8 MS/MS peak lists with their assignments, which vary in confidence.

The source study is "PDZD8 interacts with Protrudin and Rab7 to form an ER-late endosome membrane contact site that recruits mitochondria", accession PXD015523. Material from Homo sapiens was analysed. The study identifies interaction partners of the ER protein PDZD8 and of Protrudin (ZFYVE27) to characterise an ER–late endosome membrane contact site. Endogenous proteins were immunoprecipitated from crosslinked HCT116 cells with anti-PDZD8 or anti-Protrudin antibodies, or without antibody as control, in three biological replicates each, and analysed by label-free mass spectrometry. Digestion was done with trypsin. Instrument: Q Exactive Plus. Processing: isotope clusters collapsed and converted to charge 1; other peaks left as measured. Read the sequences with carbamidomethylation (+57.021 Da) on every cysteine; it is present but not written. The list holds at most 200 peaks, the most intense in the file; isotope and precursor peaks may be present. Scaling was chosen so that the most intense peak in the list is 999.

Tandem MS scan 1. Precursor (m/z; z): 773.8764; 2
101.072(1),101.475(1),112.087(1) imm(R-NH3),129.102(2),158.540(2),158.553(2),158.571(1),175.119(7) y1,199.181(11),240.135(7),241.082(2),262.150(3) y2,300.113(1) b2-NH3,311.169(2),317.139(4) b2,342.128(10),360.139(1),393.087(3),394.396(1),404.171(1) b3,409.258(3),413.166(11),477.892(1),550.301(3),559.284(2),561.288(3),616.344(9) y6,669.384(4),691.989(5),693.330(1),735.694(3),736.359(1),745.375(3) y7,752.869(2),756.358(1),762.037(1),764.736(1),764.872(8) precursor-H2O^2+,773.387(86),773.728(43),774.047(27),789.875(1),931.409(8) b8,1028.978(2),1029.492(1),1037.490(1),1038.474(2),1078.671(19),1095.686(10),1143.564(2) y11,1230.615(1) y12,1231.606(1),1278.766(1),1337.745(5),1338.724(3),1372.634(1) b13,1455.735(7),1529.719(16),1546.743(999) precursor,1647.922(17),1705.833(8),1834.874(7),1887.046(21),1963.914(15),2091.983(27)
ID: CRSPGMLEPLGSSR (60%)

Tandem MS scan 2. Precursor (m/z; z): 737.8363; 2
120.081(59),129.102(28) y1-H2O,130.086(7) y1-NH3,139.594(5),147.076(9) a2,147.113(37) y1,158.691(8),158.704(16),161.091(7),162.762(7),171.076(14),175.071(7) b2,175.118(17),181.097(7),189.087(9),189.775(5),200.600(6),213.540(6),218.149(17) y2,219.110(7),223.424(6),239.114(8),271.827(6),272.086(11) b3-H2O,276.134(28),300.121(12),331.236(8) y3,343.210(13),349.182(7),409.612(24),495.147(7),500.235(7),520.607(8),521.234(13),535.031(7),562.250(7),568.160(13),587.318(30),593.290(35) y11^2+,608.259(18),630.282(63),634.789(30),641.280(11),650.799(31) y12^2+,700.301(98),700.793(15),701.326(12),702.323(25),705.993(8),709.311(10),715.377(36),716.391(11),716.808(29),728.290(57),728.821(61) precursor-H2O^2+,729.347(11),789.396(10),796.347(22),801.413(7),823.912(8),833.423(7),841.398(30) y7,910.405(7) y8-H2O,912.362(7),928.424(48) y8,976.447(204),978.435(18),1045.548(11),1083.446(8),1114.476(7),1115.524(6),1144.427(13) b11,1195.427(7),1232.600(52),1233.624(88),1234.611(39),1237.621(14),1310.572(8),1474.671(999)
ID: SSDGSLSHEEDLAK (90%)
Modifications: none; Precursor error: -0.2 ppm

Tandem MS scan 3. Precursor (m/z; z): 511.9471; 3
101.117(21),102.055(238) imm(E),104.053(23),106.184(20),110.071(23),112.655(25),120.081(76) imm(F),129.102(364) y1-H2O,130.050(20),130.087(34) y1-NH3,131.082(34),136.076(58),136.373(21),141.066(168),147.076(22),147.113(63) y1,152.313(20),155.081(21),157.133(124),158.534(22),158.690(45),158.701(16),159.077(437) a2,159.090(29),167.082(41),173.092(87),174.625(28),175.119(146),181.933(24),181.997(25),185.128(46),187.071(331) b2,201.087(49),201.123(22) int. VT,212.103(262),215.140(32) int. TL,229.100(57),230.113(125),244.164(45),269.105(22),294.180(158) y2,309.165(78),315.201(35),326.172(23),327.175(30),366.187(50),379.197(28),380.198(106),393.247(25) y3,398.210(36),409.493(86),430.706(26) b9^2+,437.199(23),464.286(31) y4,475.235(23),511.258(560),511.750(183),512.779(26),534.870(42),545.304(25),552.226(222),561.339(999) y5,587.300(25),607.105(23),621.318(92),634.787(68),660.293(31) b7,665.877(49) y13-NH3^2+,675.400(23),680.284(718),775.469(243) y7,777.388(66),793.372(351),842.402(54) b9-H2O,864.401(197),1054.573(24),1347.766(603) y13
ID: GESSGKNVTLPAVFK (99%)
Modifications: none; Precursor error: -0.3 ppm

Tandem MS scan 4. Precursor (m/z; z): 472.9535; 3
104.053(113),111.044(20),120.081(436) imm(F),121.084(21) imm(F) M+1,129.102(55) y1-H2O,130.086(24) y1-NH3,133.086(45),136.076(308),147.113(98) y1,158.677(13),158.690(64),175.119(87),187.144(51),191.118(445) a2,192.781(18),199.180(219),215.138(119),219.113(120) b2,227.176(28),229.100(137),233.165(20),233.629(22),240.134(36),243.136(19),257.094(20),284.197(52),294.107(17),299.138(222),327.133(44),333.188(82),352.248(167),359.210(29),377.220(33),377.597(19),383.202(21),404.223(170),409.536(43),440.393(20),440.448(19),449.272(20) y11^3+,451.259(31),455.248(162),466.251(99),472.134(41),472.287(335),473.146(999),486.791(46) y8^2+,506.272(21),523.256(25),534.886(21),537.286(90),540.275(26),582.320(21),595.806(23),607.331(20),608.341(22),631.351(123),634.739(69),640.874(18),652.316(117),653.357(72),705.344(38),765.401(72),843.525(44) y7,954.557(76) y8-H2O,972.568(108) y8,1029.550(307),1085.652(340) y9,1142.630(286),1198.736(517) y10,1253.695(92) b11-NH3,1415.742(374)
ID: AFLIEEQKIVVK (90%)
Modifications: none; Precursor error: -0.1 ppm

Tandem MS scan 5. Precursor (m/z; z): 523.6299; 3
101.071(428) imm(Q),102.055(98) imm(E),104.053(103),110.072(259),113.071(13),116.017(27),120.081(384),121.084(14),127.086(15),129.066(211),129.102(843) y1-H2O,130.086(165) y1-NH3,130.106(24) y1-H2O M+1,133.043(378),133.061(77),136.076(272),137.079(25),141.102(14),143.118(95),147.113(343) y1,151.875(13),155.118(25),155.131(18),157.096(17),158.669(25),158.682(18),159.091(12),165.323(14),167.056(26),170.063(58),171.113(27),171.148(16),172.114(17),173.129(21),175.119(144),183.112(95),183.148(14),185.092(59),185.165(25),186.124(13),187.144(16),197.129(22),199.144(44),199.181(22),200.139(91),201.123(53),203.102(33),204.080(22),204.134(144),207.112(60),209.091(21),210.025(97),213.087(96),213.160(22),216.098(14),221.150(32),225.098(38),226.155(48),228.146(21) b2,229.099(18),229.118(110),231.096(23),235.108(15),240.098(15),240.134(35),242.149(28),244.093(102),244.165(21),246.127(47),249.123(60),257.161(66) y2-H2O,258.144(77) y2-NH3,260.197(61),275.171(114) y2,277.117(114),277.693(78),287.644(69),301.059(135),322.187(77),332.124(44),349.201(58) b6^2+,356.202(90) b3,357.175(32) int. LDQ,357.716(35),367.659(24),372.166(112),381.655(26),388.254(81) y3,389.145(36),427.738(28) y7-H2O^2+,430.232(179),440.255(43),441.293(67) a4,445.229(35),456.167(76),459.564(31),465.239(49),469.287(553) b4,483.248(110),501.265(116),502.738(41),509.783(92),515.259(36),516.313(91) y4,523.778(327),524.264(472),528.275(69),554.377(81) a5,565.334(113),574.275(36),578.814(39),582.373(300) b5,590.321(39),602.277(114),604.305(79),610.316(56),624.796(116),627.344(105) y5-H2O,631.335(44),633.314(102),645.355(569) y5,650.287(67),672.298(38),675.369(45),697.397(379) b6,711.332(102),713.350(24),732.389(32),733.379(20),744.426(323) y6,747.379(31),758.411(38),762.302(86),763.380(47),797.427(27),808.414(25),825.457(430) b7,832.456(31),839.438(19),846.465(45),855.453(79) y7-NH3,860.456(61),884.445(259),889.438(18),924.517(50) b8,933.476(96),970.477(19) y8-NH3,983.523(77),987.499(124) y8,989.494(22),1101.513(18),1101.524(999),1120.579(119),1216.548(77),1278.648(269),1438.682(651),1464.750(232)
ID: ARQLLDQVEQIQK (99%)
Modifications: none; Precursor error: -0.2 ppm

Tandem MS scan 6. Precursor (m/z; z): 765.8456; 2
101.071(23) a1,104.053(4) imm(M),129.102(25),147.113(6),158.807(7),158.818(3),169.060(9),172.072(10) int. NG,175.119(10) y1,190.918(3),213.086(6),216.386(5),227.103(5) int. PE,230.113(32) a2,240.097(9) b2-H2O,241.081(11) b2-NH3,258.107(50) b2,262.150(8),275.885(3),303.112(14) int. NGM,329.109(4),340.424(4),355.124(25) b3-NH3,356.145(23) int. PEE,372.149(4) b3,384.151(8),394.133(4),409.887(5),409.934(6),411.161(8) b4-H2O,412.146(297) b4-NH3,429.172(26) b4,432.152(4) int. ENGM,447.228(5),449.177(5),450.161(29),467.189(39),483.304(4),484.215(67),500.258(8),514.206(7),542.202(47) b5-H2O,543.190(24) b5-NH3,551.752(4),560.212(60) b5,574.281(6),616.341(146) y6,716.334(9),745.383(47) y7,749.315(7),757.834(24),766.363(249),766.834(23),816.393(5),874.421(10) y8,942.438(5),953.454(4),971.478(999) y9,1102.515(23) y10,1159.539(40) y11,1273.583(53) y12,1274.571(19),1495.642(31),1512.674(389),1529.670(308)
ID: QENGMPEEPATTAR (90%)
Modifications: none; Precursor error: -0.9 ppm

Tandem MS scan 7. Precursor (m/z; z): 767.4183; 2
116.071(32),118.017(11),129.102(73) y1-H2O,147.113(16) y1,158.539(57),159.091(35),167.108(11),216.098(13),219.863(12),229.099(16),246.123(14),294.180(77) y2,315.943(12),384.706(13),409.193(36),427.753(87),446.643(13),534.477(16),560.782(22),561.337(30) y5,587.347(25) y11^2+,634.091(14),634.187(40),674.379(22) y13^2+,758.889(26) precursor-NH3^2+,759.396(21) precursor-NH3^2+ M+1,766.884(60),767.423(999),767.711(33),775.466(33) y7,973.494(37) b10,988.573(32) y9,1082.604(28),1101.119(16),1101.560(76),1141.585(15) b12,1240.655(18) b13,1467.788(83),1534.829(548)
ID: GESSGKNVTLPAVFK (99%)
Modifications: none; Precursor error: +1.4 ppm

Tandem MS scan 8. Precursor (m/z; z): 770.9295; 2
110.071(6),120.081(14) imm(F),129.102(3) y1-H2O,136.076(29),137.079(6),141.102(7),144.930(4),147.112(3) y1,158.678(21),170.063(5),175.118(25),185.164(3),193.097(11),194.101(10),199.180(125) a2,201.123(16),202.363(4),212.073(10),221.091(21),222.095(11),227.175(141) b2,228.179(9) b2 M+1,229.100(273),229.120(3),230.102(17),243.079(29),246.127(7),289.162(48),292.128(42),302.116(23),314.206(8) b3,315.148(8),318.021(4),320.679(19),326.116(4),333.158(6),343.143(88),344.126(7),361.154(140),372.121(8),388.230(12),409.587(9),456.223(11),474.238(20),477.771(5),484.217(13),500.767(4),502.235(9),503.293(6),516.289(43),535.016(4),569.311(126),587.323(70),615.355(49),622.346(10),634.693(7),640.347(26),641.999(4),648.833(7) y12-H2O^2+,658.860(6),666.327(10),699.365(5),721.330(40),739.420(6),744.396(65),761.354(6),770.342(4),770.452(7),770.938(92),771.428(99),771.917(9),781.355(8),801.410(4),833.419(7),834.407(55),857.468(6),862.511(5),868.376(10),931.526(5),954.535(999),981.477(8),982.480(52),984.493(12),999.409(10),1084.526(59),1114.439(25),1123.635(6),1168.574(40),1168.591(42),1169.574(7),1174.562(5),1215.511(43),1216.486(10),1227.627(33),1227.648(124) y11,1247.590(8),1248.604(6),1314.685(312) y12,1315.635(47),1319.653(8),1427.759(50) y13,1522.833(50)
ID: LLSVFMSRTKSGSK (45%)